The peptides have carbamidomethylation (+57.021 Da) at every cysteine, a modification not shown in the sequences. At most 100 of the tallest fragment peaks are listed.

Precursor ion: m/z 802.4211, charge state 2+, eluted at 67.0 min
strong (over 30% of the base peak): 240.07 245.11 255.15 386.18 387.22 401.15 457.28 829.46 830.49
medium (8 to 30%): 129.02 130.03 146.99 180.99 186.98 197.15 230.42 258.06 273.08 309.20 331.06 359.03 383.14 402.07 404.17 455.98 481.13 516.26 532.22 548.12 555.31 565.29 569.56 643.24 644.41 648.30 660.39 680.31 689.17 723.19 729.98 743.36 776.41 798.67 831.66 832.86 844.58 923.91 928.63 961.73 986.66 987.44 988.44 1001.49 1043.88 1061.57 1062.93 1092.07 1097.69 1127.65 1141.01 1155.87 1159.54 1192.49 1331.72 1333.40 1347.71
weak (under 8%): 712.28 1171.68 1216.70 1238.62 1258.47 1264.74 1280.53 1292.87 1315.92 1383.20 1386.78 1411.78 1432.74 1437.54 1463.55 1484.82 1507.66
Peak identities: y1 +K = 146.99; y4 +PAA = 386.18; y5 +A = 457.28; y7 +SV = 643.24; y9 +SV = 829.46; y10 +V = 928.63; y13 +QFQ = 1331.72; b2 +(ac)-TE = 273.08; b3 +Q = 401.15; b4 +F = 548.12; b13 = 1386.78; y1-H2O = 129.02; b2-H2O = 255.15; b3-H2O = 383.14; a2 = 245.11; a5 = 648.30; y9 iso1 = 830.49
Suggested sequence: (ac)-TEQFQVSVSVAPAAK [fairly confident, 85%]; alternatively something unlisted [doubtful, 15%]
Elemental formula: C71H114N18O24
Protein match: Inter-alpha-trypsin inhibitor heavy chain H4 (ITIH4, Q3T052)
Residues: 126-140
Neutral mass: 1602.828 Da

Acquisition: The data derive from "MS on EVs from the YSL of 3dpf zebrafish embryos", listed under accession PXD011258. Sampled organism(s): Danio rerio. The study characterises extracellular vesicles (exosomes) in zebrafish using CD63-pHluorin as a marker. EVs from cultured zebrafish fibroblasts were profiled first. Then EVs from dissociated 3 dpf embryos expressing CD63-pHluorin in the yolk syncytial layer were enriched by GFP-trap and compared with a background pull-down from non-expressing control embryos. Protein cleavage by trypsin. Fragmentation: HCD; instrument: LTQ Orbitrap. Expect fragment mass errors of up to 0.5 m/z.